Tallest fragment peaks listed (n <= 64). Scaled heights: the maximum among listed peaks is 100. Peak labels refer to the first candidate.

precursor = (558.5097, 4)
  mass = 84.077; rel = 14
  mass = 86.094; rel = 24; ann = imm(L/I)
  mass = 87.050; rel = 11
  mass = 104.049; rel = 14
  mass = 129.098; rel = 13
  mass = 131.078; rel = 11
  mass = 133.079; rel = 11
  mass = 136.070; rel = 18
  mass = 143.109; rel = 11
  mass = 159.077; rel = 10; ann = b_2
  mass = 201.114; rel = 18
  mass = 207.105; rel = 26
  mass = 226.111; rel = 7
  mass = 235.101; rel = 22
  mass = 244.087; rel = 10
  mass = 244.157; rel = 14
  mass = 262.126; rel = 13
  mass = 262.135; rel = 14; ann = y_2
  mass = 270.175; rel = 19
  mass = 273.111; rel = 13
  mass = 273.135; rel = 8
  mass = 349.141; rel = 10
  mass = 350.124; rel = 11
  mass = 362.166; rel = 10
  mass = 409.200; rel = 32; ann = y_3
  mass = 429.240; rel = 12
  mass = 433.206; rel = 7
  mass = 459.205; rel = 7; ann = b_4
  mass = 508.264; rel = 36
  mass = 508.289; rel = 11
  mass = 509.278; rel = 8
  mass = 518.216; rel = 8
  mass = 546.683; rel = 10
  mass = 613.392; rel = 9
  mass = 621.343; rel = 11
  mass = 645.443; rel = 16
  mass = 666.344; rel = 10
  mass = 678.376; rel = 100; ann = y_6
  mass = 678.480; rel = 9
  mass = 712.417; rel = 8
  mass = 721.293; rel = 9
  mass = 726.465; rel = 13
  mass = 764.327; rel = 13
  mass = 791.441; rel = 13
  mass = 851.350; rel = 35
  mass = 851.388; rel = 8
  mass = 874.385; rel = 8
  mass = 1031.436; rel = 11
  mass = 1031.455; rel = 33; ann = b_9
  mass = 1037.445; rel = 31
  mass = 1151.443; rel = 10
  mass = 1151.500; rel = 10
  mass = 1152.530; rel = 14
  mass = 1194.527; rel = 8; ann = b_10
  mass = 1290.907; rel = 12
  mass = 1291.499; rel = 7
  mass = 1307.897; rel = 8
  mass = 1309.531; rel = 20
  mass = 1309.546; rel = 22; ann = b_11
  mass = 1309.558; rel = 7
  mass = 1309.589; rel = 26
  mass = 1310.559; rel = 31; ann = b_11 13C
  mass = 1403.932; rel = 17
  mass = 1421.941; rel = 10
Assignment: SANWSEREAYDMLGIVFDK - high
Mods: none
Elemental formula: C99H147N25O32S
Intensity explained: 28%
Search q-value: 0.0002
Stretches of unproven order: S1-A2, N3-W4, S5-A9, M12-L13, G14-V16, D18-K19

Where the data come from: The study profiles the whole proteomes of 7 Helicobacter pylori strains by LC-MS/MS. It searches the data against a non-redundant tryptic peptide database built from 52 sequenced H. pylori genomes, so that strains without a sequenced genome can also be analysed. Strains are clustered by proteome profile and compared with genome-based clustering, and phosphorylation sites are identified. Proteins were subjected to digestion with trypsin.